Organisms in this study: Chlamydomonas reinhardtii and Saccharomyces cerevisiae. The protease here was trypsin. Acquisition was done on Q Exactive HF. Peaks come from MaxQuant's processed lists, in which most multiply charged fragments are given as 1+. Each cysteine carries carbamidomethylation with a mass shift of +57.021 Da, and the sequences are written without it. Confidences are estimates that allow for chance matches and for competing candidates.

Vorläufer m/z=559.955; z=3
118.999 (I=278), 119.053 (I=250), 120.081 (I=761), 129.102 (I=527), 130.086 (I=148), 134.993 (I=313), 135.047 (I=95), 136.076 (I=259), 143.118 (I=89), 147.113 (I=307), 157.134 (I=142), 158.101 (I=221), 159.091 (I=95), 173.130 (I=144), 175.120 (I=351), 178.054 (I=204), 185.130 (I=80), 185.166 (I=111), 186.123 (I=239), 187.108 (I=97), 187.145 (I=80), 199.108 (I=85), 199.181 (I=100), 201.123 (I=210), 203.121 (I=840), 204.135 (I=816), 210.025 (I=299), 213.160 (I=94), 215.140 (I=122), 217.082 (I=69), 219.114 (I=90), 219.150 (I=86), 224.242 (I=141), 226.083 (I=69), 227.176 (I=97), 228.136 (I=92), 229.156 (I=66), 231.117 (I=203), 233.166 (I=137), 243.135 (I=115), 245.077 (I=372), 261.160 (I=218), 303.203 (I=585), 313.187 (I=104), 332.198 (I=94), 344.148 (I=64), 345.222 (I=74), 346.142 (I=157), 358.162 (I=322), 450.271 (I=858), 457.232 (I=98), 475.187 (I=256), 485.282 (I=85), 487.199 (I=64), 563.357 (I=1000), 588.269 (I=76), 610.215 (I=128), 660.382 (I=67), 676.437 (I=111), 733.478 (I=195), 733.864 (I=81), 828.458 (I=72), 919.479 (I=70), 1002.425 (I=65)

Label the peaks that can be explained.
120.081 is immonium F, 129.102 is y1-H2O, 130.086 is y1-NH3, 147.113 is y1, 186.123 is y2-H2O, 187.108 is y2-NH3, 199.181 is int. LI-CO, 203.121 is a2, 204.135 is y2, 215.140 is int. EL-CO, 217.082 is int. DE-CO, 227.176 is int. LI, 231.117 is b2, 233.166 is int. IF-CO, 243.135 is int. EL, 245.077 is int. DE, 261.160 is int. IF, 303.203 is y3, 344.148 is int. VDE, 346.142 is b3, 358.162 is int. DEL, 450.271 is y4, 457.232 is int. VDEL, 475.187 is b4, 563.357 is y5, 588.269 is b5, 676.437 is y6, 1002.425 is b9

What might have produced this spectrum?
MVDELENNGLIFVGK - very strong, 99%

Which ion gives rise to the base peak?
It is y5 at m/z 563.357: the last 5 residues (IFVGK), charge 1+.

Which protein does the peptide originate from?
CTP synthase 1 (URA7, P28274, Saccharomyces cerevisiae), residues 497 to 511.

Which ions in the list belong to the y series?
y1, y2, y3, y4, y5 and y6.

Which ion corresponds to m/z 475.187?
It is b4 at m/z 475.187: the first 4 residues (MVDE), charge 1+.